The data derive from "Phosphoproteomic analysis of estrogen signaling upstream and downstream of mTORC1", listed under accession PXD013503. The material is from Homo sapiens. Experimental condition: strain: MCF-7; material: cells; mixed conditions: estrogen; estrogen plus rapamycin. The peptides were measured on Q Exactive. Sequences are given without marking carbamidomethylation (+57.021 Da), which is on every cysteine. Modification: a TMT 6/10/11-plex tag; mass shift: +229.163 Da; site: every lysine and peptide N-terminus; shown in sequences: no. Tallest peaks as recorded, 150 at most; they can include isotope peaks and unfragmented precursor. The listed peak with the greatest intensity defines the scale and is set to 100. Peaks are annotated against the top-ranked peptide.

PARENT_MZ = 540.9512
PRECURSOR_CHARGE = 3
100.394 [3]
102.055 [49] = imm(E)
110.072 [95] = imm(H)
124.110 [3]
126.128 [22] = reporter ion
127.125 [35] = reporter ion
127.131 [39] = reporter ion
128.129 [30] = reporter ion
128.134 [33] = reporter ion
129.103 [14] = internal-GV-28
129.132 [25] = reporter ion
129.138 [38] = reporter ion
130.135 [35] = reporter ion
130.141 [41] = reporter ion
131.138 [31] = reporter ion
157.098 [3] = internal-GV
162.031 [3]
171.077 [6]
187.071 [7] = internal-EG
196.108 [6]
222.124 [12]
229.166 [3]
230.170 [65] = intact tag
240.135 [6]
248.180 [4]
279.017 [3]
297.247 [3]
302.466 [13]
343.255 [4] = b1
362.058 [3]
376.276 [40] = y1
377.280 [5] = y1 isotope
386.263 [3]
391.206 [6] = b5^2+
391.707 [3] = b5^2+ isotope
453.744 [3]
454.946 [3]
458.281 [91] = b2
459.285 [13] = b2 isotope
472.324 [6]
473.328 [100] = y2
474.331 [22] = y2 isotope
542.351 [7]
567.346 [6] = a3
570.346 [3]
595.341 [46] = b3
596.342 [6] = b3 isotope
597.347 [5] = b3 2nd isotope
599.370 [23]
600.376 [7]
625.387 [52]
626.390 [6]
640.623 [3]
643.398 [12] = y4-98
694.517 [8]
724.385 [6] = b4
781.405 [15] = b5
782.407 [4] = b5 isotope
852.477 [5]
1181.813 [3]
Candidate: LDHEGVTS(ph)PK (likely); else LDHEGVT(ph)SPK (unlikely)
Localization is not certain.
Precursor neutral mass: 1619.832 Da